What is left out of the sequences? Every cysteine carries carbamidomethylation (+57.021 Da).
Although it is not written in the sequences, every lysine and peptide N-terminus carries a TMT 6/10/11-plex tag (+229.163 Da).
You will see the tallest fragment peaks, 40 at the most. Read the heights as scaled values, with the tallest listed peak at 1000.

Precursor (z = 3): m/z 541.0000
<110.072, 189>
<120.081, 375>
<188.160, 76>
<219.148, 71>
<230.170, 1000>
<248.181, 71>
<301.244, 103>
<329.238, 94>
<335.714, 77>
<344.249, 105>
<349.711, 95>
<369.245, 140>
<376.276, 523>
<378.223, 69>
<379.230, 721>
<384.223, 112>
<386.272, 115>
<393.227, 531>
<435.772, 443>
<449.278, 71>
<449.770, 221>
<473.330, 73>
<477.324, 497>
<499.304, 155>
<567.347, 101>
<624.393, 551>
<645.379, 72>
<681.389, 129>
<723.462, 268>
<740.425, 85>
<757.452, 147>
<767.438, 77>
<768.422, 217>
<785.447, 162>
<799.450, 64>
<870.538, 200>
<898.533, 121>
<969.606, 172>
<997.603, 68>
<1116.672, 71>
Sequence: RPTNSIVFTK
Match confidence: 0.99
Runners-up: none found
Modified residues: only the fixed ones; Chemical formula: C68[13C]8H127N17[15N]2O19; Calculated mass: 1619.9765 Da; Explained intensity: 69%; Cleavages seen: 7 of 9; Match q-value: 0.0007; Protein match: Glucose-6-phosphate isomerase (Gpi, P06745); Residues: 472-481; Species: Mus musculus
Fragment matches: {"immonium F": 120.08, "cleaved tag": 230.17, "b4++": 349.71, "y1": 376.28, "b5-H2O++": 384.22, "b1": 386.27, "b5++": 393.23, "b6++": 449.77, "y2": 477.32, "b7++": 499.30, "b3-NH3": 567.35, "y3": 624.39, "b4-NH3": 681.39, "y4": 723.46, "a5": 757.45, "b5-H2O": 767.44, "b5-NH3": 768.42, "b5": 785.45, "a6": 870.54, "b6": 898.53, "a7": 969.61, "b7": 997.60}

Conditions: The material is from Mus musculus. Sample details: material: skeletal muscle. Peptides were generated by digestion with trypsin. Measurements were performed with Q Exactive HF as the instrument.